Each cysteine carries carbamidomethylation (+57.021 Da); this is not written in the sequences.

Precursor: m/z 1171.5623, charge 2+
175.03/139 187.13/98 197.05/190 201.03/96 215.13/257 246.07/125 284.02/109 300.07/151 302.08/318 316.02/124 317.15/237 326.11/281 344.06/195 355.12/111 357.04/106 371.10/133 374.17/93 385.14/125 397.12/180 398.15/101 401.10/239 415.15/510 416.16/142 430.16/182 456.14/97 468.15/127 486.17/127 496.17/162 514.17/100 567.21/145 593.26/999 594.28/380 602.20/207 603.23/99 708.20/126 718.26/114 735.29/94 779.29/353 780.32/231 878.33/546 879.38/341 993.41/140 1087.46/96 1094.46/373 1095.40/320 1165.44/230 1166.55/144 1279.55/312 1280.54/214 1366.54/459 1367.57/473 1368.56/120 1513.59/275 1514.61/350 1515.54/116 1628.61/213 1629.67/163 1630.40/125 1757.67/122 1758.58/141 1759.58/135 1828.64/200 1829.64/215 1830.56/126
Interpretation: LTEAVAEDFSNATDVADYLAAR
Estimated probability: 0.99
Competing matches: -
PTMs: none | Intensity explained: 76% | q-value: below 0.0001 | Protein match: Argininosuccinate lyase (argH, Q118A3)
Peak annotations:
175.03 y1
187.13 a2
197.05 b2-H2O
215.13 b2
246.07 y2
300.07 y3-NH3
316.02 a3
317.15 y3
326.11 b3-H2O
344.06 b3
397.12 b4-H2O
415.15 b4
416.16 b4 13C
430.16 y4
486.17 a5
496.17 b5-H2O
514.17 b5
567.21 b6-H2O
593.26 y5
594.28 y5 13C
708.20 y6
779.29 y7
780.32 y7 13C
878.33 y8
879.38 y8 13C
993.41 y9
1094.46 y10
1095.40 y10 13C
1165.44 y11
1166.55 y11 13C
1279.55 y12
1280.54 y12 13C
1366.54 y13
1367.57 y13 13C
1513.59 y14
1628.61 y15
1629.67 y15 13C
1757.67 y16
1758.58 y16 13C
1828.64 y17
1829.64 y17 13C

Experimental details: Species sampled: Trichodesmium erythraeum IMS101. Proteins were subjected to digestion with trypsin. Tandem mass spectra were obtained on Orbitrap Fusion. Expect fragment mass errors of up to 0.5 m/z.